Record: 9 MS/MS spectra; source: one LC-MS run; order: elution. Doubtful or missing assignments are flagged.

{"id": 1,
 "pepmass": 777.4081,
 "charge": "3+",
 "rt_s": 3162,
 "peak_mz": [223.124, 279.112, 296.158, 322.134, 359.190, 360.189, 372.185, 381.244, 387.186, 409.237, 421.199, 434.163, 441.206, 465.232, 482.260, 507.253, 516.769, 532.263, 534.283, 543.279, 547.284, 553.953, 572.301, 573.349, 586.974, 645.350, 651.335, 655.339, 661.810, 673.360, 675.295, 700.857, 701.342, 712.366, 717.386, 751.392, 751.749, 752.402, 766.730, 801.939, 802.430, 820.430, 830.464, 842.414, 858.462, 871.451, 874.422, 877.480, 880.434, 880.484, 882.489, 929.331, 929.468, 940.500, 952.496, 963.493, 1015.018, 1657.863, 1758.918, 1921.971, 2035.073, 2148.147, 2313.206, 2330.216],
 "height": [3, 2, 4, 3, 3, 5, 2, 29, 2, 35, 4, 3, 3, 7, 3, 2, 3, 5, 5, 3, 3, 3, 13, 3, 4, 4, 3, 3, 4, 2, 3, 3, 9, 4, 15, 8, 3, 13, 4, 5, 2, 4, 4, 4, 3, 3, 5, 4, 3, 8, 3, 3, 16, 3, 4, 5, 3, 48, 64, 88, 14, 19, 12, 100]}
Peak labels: 532.263: y4 | 717.386: y6 +GK | 359.190: y6^2+ | 929.468: y8 +PD | 465.232: y8^2+ | 700.857: y12^2+ | 751.392: y13^2+ +T | 1657.863: y15 +GV | 1758.918: y16 +T | 1921.971: y17 +Y | 2035.073: y18 +I | 2148.147: y19 +L | 296.158: b3 +(-17.03)-QAL | 409.237: b4 +I | 572.301: b5 +Y | 673.360: b6 +T | 820.430: y15-H2O^2+ | 871.451: y16-NH3^2+ | 952.496: y17-H2O^2+ | 655.339: b6-H2O | 712.366: b7-H2O | 381.244: a4 | 2330.216: prec | 387.186: KEE internal
Interpretation: (-17.03)-QALIYTGVTTEKLPDGKEEVR
Reliability: good, 90%
Matched intensity: 75% | Bond coverage: 10 of 20 | Residues the ladder does not order: Q1-A2, G7-V8, T10-L13, P14-D15, G16-K17, E18-R21

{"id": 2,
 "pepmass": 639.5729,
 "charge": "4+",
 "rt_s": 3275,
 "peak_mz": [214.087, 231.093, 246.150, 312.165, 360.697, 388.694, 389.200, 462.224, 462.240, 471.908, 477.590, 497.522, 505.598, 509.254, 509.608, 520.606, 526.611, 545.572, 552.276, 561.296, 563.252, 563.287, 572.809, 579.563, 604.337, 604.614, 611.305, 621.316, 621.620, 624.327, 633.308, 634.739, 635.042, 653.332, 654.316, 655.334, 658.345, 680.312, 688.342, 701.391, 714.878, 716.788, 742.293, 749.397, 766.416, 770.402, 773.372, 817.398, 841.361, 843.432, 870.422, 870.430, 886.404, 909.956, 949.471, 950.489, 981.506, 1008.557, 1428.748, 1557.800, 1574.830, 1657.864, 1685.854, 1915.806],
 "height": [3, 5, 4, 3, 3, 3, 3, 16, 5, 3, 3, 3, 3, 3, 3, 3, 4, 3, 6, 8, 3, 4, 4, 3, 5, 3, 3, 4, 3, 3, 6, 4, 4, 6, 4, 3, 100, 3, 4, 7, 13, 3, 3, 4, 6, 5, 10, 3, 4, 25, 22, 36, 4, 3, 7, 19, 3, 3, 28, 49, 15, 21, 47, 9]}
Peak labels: 246.150: y2 +AR | 462.224: y4 +TD | 561.296: y5 +V | 658.345: y6 +P | 773.372: y7 +D | 870.430: y8 +P | 552.276: b4 | 653.332: b5 +T | 766.416: b6 +L | 572.809: b9^2+ +QLH | 1428.748: b12 +VGQ | 714.878: b12^2+ | 1557.800: b13 +E | 1685.854: b14 +Q | 843.432: b14^2+ | 949.471: b16^2+ +PD | 633.308: b16^3+ | 749.397: b6-NH3 | 770.402: b13-H2O^2+ | 1657.864: a14
Interpretation: FKFETLQLHVGQEQPDPVTDAR
Reliability: firm, 99%
Matched intensity: 66% | Bond coverage: 12 of 21 | Residues the ladder does not order: F1-E4, Q7-H9, V10-Q12, T19-D20, A21-R22

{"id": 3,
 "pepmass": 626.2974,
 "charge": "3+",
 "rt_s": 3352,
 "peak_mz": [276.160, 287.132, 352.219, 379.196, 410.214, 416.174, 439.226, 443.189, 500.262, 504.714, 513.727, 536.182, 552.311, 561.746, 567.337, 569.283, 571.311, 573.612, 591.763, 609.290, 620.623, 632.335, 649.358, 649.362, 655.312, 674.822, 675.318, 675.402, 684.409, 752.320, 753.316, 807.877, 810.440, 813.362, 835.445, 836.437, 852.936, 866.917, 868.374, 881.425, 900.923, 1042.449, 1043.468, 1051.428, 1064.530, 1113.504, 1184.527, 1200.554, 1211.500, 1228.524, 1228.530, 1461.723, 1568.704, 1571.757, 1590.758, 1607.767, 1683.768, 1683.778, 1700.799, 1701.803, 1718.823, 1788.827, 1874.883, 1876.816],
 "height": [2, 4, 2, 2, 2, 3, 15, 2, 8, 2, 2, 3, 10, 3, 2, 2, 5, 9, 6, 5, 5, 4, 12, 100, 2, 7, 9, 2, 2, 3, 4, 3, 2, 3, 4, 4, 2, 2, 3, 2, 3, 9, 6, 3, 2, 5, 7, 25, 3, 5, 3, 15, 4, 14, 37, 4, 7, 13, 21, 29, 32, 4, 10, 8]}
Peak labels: 276.160: y2 +TR | 439.226: y3 +Y | 552.311: y4 +I | 649.362: y5 +P | 835.445: y6 +W | 674.822: y10^2+ | 1461.723: y11 +L | 1590.758: y12 +E | 1718.823: y13 +Q | 573.612: y13^3+ | 287.132: b3 +SAQ | 416.174: b4 +E | 1042.449: b9 | 1228.530: b10 +W | 632.335: y5-NH3 | 1184.527: y9-NH3 | 1700.799: y13-H2O | 1701.803: y13-NH3 | 1211.500: b10-NH3 | 620.623: prec-NH3^3+ | 675.318: y10^2+ M+1
Interpretation: SAQELFHDNWPIYTR
Reliability: firm, 99%
Matched intensity: 62% | Bond coverage: 9 of 14 | Residues the ladder does not order: S1-A2, F6-N9, T14-R15

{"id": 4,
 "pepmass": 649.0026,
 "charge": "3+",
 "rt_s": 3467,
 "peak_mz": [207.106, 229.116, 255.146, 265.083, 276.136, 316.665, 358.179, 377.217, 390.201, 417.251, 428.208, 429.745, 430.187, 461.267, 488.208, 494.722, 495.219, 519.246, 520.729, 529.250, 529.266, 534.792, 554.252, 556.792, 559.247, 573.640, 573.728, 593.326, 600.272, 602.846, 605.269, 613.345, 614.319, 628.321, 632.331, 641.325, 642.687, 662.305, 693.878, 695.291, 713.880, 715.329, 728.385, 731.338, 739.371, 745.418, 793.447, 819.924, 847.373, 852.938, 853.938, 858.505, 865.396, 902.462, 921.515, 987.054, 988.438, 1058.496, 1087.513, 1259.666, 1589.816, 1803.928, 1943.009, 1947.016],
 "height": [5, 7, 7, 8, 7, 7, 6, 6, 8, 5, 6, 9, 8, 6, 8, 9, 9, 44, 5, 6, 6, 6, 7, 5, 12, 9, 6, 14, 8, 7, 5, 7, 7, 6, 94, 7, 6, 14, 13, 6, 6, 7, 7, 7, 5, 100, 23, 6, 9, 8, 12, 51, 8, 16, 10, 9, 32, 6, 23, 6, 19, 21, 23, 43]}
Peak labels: 390.201: y3 +NTR | 519.246: y4 +E | 632.331: y5 +L | 316.665: y5^2+ | 745.418: y6 +L | 858.505: y7 +I | 429.745: y7^2+ | 693.878: y12^2+ | 428.208: b5 | 559.247: b6 +M | 988.438: b10 | 494.722: b10^2+ | 1087.513: b11 +V | 713.880: b14^2+ +ILL | 614.319: y5-H2O | 728.385: y6-NH3 | 534.792: y9-H2O^2+ | 229.116: EV internal | 495.219: b10^2+ M+1
Interpretation: AAVADMKDGEVILLENTR
Reliability: good, 90%
Matched intensity: 51% | Bond coverage: 8 of 17 | Residues the ladder does not order: A1-D5, K7-E10, N16-R18

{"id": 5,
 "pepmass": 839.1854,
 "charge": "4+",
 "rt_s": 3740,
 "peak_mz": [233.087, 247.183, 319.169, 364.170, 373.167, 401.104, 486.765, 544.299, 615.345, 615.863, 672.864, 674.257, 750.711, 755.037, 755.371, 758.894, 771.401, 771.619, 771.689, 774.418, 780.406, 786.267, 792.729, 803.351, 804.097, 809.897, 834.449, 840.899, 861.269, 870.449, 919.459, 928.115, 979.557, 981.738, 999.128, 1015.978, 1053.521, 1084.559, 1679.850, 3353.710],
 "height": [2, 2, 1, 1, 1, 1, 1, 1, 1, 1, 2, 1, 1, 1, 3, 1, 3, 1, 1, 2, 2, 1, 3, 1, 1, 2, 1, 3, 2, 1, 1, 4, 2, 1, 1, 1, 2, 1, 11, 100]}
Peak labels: 774.418: y7 | 758.894: y14^2+ | 979.557: b9 | 615.345: b11^2+ +IH | 672.864: b12^2+ +D | 780.406: b14^2+ +SQ | 919.459: b16^2+ +MF | 486.765: y9-NH3^2+ | 771.401: b14-H2O^2+ | 3353.710: prec
Interpretation: VVLGIRPEDIHDSQMFLETSPSKPMNSVVK
Reliability: tentative, 60%

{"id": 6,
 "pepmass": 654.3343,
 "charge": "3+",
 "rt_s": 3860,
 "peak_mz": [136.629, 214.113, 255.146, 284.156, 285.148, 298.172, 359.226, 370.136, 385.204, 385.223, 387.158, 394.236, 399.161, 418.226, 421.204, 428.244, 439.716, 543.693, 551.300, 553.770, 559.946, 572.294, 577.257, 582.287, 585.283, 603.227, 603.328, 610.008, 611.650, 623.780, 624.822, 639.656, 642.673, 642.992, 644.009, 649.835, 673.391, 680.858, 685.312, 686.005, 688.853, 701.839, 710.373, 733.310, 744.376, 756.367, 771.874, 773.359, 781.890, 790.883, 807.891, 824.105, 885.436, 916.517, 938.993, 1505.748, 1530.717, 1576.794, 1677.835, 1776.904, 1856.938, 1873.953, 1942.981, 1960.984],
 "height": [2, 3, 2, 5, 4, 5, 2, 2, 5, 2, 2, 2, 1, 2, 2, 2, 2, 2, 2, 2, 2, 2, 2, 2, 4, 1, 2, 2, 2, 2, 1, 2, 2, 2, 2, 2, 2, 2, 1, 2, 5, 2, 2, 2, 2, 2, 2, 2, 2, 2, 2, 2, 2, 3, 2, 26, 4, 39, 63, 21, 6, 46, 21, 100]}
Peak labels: 673.391: y5 | 551.300: y9^2+ | 624.822: y10^2+ +F | 688.853: y11^2+ +Q | 1505.748: y12 +E | 1576.794: y13 +A | 1677.835: y14 +T | 559.946: y14^3+ | 1776.904: y15 +V | 1873.953: y16 +P | 284.156: b3 +SPV | 385.204: b4 +T | 585.283: b6 +AE | 385.223: y6-NH3^2+ | 744.376: y12-H2O^2+ | 1856.938: y16-NH3 | 1960.984: prec | 298.172: PVT internal
Interpretation: SPVTAEQFADEIREQLK
Reliability: firm, 99%
Matched intensity: 75% | Bond coverage: 9 of 16 | Residues the ladder does not order: A9-I12, R13-K17

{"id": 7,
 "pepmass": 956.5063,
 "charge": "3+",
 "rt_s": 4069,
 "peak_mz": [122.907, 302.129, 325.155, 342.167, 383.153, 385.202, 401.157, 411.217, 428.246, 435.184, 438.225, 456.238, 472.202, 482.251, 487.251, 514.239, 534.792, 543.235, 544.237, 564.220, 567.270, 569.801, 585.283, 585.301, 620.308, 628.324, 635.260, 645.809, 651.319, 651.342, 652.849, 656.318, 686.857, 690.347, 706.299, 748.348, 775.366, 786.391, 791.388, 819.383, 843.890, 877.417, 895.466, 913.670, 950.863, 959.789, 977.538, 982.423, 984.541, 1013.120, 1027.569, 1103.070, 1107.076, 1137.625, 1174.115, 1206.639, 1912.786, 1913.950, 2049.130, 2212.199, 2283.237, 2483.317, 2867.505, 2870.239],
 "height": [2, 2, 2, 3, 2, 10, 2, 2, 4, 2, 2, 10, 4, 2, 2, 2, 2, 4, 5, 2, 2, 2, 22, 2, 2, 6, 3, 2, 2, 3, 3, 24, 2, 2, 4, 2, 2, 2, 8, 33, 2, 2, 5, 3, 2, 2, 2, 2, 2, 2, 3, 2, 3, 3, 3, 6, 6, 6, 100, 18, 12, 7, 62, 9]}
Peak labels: 1137.625: y10 | 2049.130: y19 | 2212.199: y20 +Y | 2283.237: y21 +A | 1206.639: y22^2+ +E | 2483.317: y23 +A | 385.202: b4 | 456.238: b5 +A | 585.283: b6 +E | 656.318: b7 +A | 819.383: b8 +Y | 567.270: b6-H2O | 428.246: a5 | 628.324: a7 | 791.388: a8 | 2867.505: prec | 435.184: AEAY internal
Interpretation: AIAEAEAYPGPSLIIAYAPC(+57.02)INHGIKK
Reliability: tentative, 60%

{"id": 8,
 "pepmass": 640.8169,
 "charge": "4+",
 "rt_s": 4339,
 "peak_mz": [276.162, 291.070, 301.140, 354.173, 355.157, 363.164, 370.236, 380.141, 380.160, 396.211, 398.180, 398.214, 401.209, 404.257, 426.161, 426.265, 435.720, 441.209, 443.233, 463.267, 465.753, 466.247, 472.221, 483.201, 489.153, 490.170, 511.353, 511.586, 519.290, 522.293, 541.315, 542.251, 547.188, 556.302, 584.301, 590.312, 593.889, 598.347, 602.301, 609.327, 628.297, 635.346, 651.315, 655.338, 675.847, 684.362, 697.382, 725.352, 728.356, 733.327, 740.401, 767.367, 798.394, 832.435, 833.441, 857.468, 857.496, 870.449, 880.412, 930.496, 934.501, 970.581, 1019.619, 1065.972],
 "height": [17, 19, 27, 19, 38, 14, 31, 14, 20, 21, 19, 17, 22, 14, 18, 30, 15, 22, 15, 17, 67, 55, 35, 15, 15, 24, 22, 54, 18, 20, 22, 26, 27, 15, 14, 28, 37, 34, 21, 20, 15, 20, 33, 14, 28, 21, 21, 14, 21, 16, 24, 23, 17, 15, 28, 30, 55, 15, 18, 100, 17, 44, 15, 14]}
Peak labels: 404.257: y3 +TRK | 519.290: y4 +D | 590.312: y5 +A | 833.441: y8 +GSV | 930.496: y9 +P | 465.753: y9^2+ | 522.293: y10^2+ +I | 602.301: y11^2+ +C(+57.02) | 675.847: y12^2+ +F | 542.251: b7 | 655.338: b8 +I | 880.412: b11-H2O
Interpretation: AADAAAAIGEGLQAFC(+57.02)IPGSVADTRK
Reliability: good, 90%
Matched intensity: 24% | Bond coverage: 10 of 25 | Residues the ladder does not order: A1-A7, G9-A14, G19-V21, T24-K26

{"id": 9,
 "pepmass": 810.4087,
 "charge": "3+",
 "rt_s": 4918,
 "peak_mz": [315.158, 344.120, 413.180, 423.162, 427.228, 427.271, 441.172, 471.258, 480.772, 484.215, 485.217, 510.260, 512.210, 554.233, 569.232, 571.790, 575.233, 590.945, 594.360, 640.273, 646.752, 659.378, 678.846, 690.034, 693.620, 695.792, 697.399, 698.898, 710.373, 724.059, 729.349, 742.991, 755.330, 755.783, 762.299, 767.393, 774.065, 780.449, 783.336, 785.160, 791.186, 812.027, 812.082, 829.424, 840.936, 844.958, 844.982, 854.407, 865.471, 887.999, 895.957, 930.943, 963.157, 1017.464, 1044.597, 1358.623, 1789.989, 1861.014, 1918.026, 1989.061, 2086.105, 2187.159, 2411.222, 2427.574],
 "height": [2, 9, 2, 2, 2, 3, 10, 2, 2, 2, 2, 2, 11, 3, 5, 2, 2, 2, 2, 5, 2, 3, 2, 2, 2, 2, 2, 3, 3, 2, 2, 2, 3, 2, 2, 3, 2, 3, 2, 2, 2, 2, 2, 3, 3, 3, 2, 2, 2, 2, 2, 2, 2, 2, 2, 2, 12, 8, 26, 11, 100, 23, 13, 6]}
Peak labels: 480.772: y8^2+ | 780.449: y13^2+ | 844.958: y14^2+ +E | 1789.989: y15 +T | 1861.014: y16 +A | 1918.026: y17 +G | 1989.061: y18 +A | 2086.105: y19 +P | 2187.159: y20 +T | 441.172: b4 | 512.210: b5 +A | 569.232: b6 +G | 640.273: b7 +A | 423.162: b4-H2O | 413.180: a4
Interpretation: (-17.03)-QMTPAGATEIMEIIGKEETLKR
Reliability: good, 90%
Matched intensity: 65% | Bond coverage: 9 of 21 | Residues the ladder does not order: Q1-M2, I10-I14, G15-R22

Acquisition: Digest: trypsin.